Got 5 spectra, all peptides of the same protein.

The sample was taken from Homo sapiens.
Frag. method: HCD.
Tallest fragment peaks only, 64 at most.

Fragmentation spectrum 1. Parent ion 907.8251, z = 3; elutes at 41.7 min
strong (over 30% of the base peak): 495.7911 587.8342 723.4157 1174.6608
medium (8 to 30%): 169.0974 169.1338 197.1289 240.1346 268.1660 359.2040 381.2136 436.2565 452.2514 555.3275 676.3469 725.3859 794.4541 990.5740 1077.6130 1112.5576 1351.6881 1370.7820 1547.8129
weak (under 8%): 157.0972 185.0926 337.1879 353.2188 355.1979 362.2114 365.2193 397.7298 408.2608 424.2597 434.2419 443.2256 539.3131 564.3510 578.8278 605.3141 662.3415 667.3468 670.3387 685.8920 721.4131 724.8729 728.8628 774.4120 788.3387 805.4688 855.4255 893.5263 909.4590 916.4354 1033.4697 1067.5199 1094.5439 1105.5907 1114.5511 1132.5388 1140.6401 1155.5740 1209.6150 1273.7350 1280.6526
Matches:
* GSLGQSEEKPVPAAPVPSPVAPAPVPSR, probability 99%
Fragment assignments: 157.0972: internal PS-CO, 169.0974: internal PA, 169.1338: internal PV-CO, 185.0926: internal PS, 197.1289: internal PV, 240.1346: b_3-H2O+, 268.1660: internal VPA, 337.1879: internal PAAP, 355.1979: internal EKP, 359.2040: y_3+, 362.2114: y_7++, 365.2193: internal PVPA, 381.2136: internal PVPS, 397.7298: y_8++, 436.2565: internal PVPAA, 443.2256: b_5+, 452.2514: internal PSPVA, 495.7911: y_10++, 539.3131: y_11++, 555.3275: y_5+, 578.8278: y_12-H2O++, 587.8342: y_12++, 605.3141: b_12++, 667.3468: b_14-H2O++, 676.3469: b_14++, 685.8920: y_14++, 721.4131: y_15++, 723.4157: y_7+, 724.8729: b_15++, 774.4120: b_16++, 788.3387: b_8+, 794.4541: y_8+, 893.5263: y_9+, 916.4354: b_9+, 990.5740: y_10+, 1077.6130: y_11+, 1094.5439: b_11-H2O+, 1112.5576: b_11+, 1174.6608: y_12+, 1209.6150: b_12+, 1273.7350: y_13+, 1280.6526: b_13+, 1351.6881: b_14+, 1370.7820: y_14+, 1547.8129: b_16+

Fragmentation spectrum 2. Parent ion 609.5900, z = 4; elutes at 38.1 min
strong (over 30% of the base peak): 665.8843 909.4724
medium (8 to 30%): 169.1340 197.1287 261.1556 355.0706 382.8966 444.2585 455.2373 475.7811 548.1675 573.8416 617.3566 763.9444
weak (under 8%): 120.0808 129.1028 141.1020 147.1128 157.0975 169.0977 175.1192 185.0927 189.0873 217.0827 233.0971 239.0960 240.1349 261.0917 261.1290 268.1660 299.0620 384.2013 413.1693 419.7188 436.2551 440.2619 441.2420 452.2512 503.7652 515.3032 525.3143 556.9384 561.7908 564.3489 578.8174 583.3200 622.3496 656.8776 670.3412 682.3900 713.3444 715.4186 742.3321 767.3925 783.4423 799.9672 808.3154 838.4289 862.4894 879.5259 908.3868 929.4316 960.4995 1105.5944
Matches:
* SEEKPVPAAPVPSPVAPAPVPSRR, probability 99%
Fragment assignments: 141.1020: internal PA-CO, 157.0975: internal PS-CO, 169.0977: internal PA, 169.1340: internal PV-CO, 175.1192: y_1+, 185.0927: internal PS, 189.0873: a_2+, 197.1287: internal PV, 217.0827: b_2+, 240.1349: internal PAA, 268.1660: internal VPA, 382.8966: y_11+++, 384.2013: b_7++, 419.7188: b_8++, 436.2551: internal PVPAA, 440.2619: y_8++, 444.2585: y_13+++, 452.2512: internal PSPVA, 455.2373: b_9++, 475.7811: y_9++, 503.7652: b_10++, 515.3032: y_4+, 525.3143: y_10++, 573.8416: y_11++, 617.3566: y_12++, 656.8776: y_13-H2O++, 665.8843: y_13++, 670.3412: b_6+, 715.4186: y_14++, 763.9444: y_15++, 767.3925: b_7+, 783.4423: y_23+++, 838.4289: b_8+, 862.4894: y_8-NH3+, 909.4724: b_9+, 1105.5944: b_11+

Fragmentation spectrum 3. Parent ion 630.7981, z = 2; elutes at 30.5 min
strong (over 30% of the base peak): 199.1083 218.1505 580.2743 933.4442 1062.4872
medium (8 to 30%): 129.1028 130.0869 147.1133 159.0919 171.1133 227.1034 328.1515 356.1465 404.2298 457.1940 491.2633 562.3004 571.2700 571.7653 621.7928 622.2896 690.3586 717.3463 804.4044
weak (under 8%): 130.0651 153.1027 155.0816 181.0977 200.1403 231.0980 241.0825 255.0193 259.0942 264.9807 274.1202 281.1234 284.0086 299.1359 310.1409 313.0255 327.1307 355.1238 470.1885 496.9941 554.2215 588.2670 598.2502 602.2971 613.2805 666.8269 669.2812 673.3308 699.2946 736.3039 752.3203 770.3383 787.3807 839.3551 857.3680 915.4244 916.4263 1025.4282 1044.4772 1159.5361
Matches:
* TPEENQASWAK, probability 99%
Fragment assignments: 129.1028: y_1-H2O+, 130.0869: y_1-NH3+, 147.1133: y_1+, 159.0919: immonium W, 171.1133: a_2+, 181.0977: b_2-H2O+, 199.1083: b_2+, 200.1403: y_2-H2O+, 218.1505: y_2+, 227.1034: internal PE, 231.0980: internal EE-CO, 241.0825: internal EE-H2O, 259.0942: internal EE, 274.1202: internal SW, 310.1409: b_3-H2O+, 328.1515: b_3+, 356.1465: internal PEE, 404.2298: y_3+, 457.1940: b_4+, 470.1885: internal PEEN, 491.2633: y_4+, 562.3004: y_5+, 571.2700: y_10-H2O++, 571.7653: y_10-NH3++, 580.2743: y_10++, 598.2502: internal PEENQ, 621.7928: parent-H2O++, 622.2896: parent-NH3++, 669.2812: internal PEENQA, 673.3308: y_6-NH3+, 690.3586: y_6+, 699.2946: b_6+, 752.3203: b_7-H2O+, 770.3383: b_7+, 787.3807: y_7-NH3+, 804.4044: y_7+, 839.3551: b_8-H2O+, 857.3680: b_8+, 916.4263: y_8-NH3+, 933.4442: y_8+, 1025.4282: b_9-H2O+, 1044.4772: y_9-H2O+, 1062.4872: y_9+, 1159.5361: y_10+

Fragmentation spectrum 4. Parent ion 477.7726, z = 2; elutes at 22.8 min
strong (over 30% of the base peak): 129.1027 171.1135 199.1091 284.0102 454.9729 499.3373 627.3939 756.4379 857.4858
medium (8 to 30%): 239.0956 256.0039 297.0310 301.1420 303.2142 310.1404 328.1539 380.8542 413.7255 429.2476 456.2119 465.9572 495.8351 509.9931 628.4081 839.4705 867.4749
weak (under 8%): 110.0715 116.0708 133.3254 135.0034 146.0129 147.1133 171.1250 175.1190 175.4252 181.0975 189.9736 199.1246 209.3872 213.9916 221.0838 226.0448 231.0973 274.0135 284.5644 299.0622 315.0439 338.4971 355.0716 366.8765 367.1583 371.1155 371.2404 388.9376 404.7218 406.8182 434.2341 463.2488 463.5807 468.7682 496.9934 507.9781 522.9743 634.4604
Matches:
* PTEQPVRK, probability 99%
Fragment assignments: 129.1027: y_1-H2O+, 147.1133: y_1+, 171.1135: a_2+, 181.0975: b_2-H2O+, 199.1091: b_2+, 231.0973: internal TE, 303.2142: y_2+, 310.1404: b_3-H2O+, 328.1539: b_3+, 404.7218: b_7++, 429.2476: y_7++, 456.2119: b_4+, 468.7682: parent-H2O++, 499.3373: y_4+, 627.3939: y_5+, 756.4379: y_6+, 839.4705: y_7-H2O+, 857.4858: y_7+

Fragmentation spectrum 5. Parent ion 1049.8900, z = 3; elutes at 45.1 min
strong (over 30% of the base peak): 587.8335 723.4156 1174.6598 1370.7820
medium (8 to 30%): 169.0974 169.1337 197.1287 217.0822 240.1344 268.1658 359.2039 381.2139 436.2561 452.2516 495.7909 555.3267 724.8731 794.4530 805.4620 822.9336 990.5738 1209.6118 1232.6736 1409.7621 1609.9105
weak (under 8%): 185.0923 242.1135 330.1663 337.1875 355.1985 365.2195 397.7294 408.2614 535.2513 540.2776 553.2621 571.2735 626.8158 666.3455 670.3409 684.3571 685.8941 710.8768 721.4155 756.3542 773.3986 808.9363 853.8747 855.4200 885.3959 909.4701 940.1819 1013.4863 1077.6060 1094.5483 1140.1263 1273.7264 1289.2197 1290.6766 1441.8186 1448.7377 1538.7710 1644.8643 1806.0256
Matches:
* TDLPGSLGQSEEKPVPAAPVPSPVAPAPVPSR, probability 90%
Fragment assignments: 169.0974: internal PA, 169.1337: internal PV-CO, 185.0923: internal PS, 197.1287: internal PV, 217.0822: b_2+, 240.1344: internal PAA, 242.1135: internal PGS, 268.1658: internal LPG, 330.1663: b_3+, 337.1875: internal PAAP, 355.1985: internal EKP, 359.2039: y_3+, 365.2195: internal PVPA, 381.2139: internal PVPS, 397.7294: y_8++, 436.2561: internal PVPAA, 452.2516: internal PSPVA, 495.7909: y_10++, 540.2776: internal PGSLGQ, 553.2621: b_6-H2O+, 555.3267: y_5+, 571.2735: b_6+, 587.8335: y_12++, 666.3455: b_7-H2O+, 684.3571: b_7+, 685.8941: y_14++, 721.4155: y_15++, 723.4156: y_7+, 794.4530: y_8+, 805.4620: y_17++, 940.1819: y_29+++, 990.5738: y_10+, 1077.6060: y_11+, 1140.1263: y_23++, 1174.6598: y_12+, 1232.6736: y_25++, 1273.7264: y_13+, 1370.7820: y_14+, 1409.7621: y_29++, 1441.8186: y_15+, 1538.7710: b_15+, 1609.9105: y_17+, 1806.0256: y_19+

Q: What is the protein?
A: Jupiter microtubule associated homolog 1 (JPT1, Q9UK76).

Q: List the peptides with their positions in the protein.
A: PTEQPVRK (37-44), TPEENQASWAK (54-64), TDLPGSLGQSEEKPVPAAPVPSPVAPAPVPSR (110-141), GSLGQSEEKPVPAAPVPSPVAPAPVPSR (114-141), SEEKPVPAAPVPSPVAPAPVPSRR (119-142).

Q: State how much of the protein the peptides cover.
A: Coverage = 52/154 residues = 34%.